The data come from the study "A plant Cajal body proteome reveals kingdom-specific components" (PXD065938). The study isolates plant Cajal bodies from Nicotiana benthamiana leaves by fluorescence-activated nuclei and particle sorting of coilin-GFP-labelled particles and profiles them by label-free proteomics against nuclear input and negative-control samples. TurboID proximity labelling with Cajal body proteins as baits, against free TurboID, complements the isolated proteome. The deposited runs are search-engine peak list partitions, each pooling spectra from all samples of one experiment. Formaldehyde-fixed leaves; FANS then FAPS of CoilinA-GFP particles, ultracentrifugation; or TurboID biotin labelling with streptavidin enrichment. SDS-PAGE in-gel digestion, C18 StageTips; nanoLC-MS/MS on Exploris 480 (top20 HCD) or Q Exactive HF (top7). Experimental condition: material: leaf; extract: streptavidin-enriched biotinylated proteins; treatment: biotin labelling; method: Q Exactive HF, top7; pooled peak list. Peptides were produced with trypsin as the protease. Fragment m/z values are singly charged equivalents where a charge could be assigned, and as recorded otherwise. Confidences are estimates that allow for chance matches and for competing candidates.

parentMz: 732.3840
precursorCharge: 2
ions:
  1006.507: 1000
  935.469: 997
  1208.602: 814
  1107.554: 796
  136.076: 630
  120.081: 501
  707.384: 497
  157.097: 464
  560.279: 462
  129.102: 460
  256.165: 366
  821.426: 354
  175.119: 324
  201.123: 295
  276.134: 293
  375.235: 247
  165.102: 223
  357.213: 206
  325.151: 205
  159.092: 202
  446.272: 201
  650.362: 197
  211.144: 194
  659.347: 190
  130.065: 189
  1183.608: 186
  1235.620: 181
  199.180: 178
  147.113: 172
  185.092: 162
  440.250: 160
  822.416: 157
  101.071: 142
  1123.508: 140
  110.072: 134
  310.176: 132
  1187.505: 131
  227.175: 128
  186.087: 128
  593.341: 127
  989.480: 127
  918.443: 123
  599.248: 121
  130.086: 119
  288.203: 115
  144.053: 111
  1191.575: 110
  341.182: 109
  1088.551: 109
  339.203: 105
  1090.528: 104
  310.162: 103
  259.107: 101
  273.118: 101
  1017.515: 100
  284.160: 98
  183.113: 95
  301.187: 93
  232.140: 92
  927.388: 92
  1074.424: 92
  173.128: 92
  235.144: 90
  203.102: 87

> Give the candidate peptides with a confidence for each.
  GVVTTANNGGFASIR (confidence 99%)

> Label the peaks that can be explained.
1006.507 y10, 935.469 y9, 1208.602 y12, 1107.554 y11, 120.081 immonium F, 707.384 y7, 157.097 b2, 129.102 a2, 256.165 b3, 821.426 y8, 175.119 y1, 201.123 int(VT), 276.134 int(GFA), 375.235 y3, 357.213 b4, 446.272 y4, 650.362 y6, 185.092 int(TT-H2O), 440.250 b5-H2O, 186.087 int(AN), 593.341 y5, 989.480 y10-NH3, 918.443 y9-NH3, 288.203 y2, 1191.575 y12-NH3, 339.203 b4-H2O, 1090.528 y11-NH3, 183.113 int(VT-H2O), 173.128 int(VT-CO), 203.102 int(TT)

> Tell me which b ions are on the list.
b2, b3 and b4.

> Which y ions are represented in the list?
y1, y2, y3, y4, y5, y6, y7, y8, y9, y10, y11 and y12.

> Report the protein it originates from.
Uncharacterized protein LOC104231828 isoform X1 (LOC104231828, A0A1U7X8D2, Nicotiana sylvestris), residues 308 to 322; it is shared, with other genes numbering 1.

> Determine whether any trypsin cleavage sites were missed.
There are none.